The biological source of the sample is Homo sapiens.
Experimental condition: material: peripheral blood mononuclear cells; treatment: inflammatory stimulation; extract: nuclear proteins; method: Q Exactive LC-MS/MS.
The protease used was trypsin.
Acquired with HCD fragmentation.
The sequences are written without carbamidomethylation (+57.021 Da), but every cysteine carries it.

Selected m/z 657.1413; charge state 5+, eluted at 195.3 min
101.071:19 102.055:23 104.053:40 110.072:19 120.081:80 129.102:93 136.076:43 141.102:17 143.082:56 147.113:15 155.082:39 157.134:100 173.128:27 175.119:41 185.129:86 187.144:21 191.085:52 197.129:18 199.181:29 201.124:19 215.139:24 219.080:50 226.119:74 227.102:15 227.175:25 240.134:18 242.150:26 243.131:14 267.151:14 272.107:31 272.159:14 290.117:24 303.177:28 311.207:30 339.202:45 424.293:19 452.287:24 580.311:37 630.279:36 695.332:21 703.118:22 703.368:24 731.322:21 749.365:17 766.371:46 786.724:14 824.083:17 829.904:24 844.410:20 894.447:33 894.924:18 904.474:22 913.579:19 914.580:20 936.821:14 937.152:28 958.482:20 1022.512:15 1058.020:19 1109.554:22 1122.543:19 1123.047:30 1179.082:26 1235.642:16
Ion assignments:
175.12,y1
580.31,y4
695.33,y5
766.37,y6
1022.51,y8
1109.55,y9
829.90,y13^2+
1058.02,y17^2+
1122.54,y18^2+
1179.08,y19^2+
1235.64,y20^2+
824.08,y20^3+
904.47,y23^3+
936.82,y24^3+
185.13,b2
272.16,b3
958.48,b18^2+
157.13,a2
226.12,int APG
242.15,int GAL
272.11,int ASM-H2O
290.12,int ASM
339.20,int PGAL
452.29,int PGALL
101.07,Imm-Q
102.06,Imm-E
104.05,Imm-M
136.08,Imm-Y
937.15,y24^3+ iso1
1123.05,y18^2+ iso1
Leading candidate: IASMAPGALLLEAQKEYEKESQKADEYLR
Confidence in the match: very high, 99%
Monoisotopic mass: 3280.6649 Da
Share of listed intensity explained: 50%
Bonds covered: 16 of 28
Taxon: Homo sapiens
Order not fixed by the main ion series: I1-A2, M4-A5, G7-L9, A13-E16, Y17-E18, K19-E20, Q22-K23, E26-L28